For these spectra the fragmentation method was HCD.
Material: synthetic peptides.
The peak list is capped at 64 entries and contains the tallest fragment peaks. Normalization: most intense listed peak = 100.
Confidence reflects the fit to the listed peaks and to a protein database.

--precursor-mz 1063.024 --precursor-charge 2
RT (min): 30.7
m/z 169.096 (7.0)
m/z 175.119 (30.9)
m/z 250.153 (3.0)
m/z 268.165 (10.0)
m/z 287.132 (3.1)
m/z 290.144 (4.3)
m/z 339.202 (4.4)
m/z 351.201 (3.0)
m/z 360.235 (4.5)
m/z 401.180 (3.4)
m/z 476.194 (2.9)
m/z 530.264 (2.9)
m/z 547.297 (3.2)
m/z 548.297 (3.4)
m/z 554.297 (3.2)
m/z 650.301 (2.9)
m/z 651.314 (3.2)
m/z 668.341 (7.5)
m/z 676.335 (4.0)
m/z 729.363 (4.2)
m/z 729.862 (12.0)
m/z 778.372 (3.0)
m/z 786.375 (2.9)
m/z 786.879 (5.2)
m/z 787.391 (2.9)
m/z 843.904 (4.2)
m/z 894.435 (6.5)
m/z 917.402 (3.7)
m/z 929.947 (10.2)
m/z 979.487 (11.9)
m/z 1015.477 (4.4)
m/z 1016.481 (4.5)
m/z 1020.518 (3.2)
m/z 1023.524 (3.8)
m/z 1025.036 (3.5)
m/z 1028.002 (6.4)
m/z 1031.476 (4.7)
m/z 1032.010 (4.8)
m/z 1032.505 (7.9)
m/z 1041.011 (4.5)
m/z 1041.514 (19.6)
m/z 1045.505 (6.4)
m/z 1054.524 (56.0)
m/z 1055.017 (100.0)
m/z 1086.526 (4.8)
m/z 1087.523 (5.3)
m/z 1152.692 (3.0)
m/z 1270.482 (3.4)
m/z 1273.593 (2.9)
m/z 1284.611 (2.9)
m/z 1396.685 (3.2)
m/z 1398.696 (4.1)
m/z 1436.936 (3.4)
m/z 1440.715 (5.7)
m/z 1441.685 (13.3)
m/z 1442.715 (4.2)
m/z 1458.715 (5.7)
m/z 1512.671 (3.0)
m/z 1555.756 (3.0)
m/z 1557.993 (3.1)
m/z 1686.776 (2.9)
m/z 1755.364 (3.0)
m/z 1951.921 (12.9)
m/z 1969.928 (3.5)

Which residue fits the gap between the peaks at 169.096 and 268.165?
Observed 99.069, residue mass 99.068, matched to valine (V).

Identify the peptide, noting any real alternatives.
#1 APVATNNPAWAVQEETRDR | 99%

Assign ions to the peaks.
y1 175.119
y2 290.144
y4 547.297
y5 676.335
y8 1032.505
y12^2 729.363
y13^2 786.375
b2 169.096
b3 268.165
b4 339.202
b6 554.297
b7 668.341
y4-NH3 530.264
y8-NH3 1015.477
y9-NH3 1086.526
y12-NH3 1440.715
b3-H2O 250.153
b7-NH3 651.314
precursor-NH3^2 1054.524
int(ATN) 287.132
int(ATNN) 401.180
y13^2+i 786.879
y8-NH3+i 1016.481
precursor-NH3^2+i 1055.017
y9-NH3+i 1087.523

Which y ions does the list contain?
y1, y2, y4, y5, y8, y12 and y13.

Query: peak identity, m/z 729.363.
m/z 729.363, ion y12^2, the last 12 residues (PAWAVQEETRDR), charge 2+.

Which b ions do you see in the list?
b2, b3, b4, b6 and b7.